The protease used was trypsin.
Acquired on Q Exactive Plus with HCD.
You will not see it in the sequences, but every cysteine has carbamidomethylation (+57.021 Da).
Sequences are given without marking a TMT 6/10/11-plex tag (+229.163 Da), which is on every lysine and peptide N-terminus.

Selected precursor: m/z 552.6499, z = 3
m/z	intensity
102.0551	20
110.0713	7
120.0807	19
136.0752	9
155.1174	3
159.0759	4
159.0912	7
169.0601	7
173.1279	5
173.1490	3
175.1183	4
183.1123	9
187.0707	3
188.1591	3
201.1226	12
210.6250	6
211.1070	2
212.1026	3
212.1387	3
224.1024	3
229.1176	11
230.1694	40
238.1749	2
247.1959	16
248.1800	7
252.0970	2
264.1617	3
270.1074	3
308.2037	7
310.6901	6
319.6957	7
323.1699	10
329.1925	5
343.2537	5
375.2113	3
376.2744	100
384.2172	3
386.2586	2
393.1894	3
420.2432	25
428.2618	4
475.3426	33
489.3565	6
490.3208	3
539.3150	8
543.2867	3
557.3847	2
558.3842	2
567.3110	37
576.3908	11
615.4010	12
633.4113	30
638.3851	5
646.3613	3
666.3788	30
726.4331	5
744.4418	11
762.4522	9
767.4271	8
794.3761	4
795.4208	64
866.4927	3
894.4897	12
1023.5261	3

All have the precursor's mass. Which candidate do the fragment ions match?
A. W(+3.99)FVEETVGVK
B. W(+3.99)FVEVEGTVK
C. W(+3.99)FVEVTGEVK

B = W(+3.99)FVEVEGTVK. Per candidate, the matched b and y ions number 7 for A, 12 for B and 9 for C.

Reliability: 90%
Fragment annotation: 102.0551 immonium E, 120.0807 immonium F, 159.0759 internal GT, 159.0912 immonium W, 169.0601 internal EG-H2O, 173.1279 internal TV-CO, 183.1123 internal TV-H2O, 187.0707 internal EG, 201.1226 internal TV, 211.1070 internal VE-H2O, 229.1176 internal VE, 230.1694 cleaved tag, 238.1749 y(2)++, 308.2037 y(4)-H2O++, 376.2744 y(1), 420.2432 b(1), 475.3426 y(2), 539.3150 a(2), 558.3842 y(3)-H2O, 567.3110 b(2), 576.3908 y(3), 615.4010 y(4)-H2O, 633.4113 y(4), 638.3851 a(3), 666.3788 b(3), 744.4418 y(5)-H2O, 762.4522 y(5), 767.4271 a(4), 795.4208 b(4), 866.4927 a(5), 894.4897 b(5), 1023.5261 b(6)